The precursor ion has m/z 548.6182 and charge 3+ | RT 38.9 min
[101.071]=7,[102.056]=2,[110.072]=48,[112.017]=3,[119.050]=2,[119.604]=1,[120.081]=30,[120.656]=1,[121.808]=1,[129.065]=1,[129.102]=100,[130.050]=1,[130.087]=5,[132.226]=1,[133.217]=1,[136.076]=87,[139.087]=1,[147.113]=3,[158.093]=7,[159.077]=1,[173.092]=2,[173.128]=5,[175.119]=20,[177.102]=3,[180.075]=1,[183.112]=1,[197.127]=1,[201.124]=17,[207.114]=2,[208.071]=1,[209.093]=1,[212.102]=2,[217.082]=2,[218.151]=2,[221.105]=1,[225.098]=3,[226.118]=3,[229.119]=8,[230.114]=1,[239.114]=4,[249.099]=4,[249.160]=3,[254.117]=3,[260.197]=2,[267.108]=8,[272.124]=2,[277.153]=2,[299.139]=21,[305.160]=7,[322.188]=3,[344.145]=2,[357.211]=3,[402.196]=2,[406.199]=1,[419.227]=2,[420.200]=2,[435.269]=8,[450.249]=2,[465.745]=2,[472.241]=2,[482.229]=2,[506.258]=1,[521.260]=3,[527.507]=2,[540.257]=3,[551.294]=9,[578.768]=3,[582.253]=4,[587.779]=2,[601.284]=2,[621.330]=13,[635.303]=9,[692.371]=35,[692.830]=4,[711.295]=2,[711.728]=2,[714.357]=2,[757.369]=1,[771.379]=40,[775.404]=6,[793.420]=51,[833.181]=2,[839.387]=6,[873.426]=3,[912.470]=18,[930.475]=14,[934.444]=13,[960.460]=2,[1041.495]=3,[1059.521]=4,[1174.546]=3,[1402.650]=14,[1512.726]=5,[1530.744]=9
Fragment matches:
- y1 +R, 175.119
- y2 +F, 322.188
- y3 +I, 435.269
- y5 +GE, 621.330
- y6 +A, 692.371
- y7 +T, 793.420
- y8 +H, 930.475
- y8++, 465.745
- y9 +E, 1059.521
- y10 +D, 1174.546
- y10++, 587.779
- y12 +DL, 1402.650
- y13 +K, 1530.744
- b3 +IKD, 357.211
- b6 +LDE, 714.357
- y1-NH3, 158.093
- y2-NH3, 305.160
- y7-H2O, 775.404
- y8-H2O, 912.470
- y9-H2O, 1041.495
- y9-H2O++, 521.260
- y10-H2O++, 578.768
- y11-H2O++, 635.303
- y12-H2O++, 692.830
- y13-H2O, 1512.726
- y13-NH3++, 757.369
- internal-AG-CO, 101.071
- internal-AG, 129.065
- internal-TA, 173.092
- internal-DL-CO, 201.124
- internal-TAG-H2O, 212.102
- internal-HT-H2O, 221.105
- internal-DL, 229.119
- internal-TAG, 230.114
- internal-HT, 239.114
- internal-EH-H2O, 249.099
- internal-EH, 267.108
- internal-DLD, 344.145
- internal-KDLD, 472.241
- immonium E, 102.056
- immonium H, 110.072
- immonium F, 120.081
Top candidate: IKDLDEHTAGEIFR
Conf.: 99%
Next best: nothing close
PTMs: none | Theoretical neutral mass: 1642.8315 Da | Bonds covered: 12 of 13 | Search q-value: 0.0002

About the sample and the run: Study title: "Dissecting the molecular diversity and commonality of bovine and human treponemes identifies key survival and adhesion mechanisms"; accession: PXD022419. Digestion enzyme: trypsin. The mass spectrometer was Q Exactive.